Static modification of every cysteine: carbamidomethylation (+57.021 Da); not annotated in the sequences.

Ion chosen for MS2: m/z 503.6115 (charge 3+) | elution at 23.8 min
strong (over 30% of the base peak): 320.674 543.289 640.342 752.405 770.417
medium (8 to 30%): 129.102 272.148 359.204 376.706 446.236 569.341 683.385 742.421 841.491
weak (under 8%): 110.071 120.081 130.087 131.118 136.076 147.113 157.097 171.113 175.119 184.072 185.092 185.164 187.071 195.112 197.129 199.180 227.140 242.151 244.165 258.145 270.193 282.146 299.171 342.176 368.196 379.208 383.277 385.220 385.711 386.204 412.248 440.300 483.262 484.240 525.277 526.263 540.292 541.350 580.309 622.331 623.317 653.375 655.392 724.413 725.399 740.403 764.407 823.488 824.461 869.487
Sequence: RLLGENSVPPSPSR [almost certain]
Mods: none
Elemental formula: C64H109N21O21
Theoretical neutral mass: 1507.8107 Da
Mass error: +1.3 ppm
Precursor neutral mass: 1507.813 Da
Peak identities: internal PS-CO 157.097 | internal LG 171.113 | y1 175.119 | internal PS 185.092 | internal GE 187.071 | internal PP 195.112 | internal VP 197.129 | b2 270.193 | y5²⁺ 272.148 | internal PPS 282.146 | y6²⁺ 320.674 | y3-NH3 342.176 | y3 359.204 | b7-H2O²⁺ 376.706 | b3 383.277 | b7²⁺ 385.711 | b4 440.300 | y4 446.236 | y5-H2O 525.277 | y5-NH3 526.263 | a5 541.350 | y5 543.289 | b5 569.341 | y6-H2O 622.331 | y6-NH3 623.317 | y6 640.342 | a6 655.392 | b6 683.385 | a7 742.421 | b7-H2O 752.405 | b7 770.417 | a8 841.491 | b8 869.487

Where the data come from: Ion dissociation was performed by HCD. Source: synthetic peptides.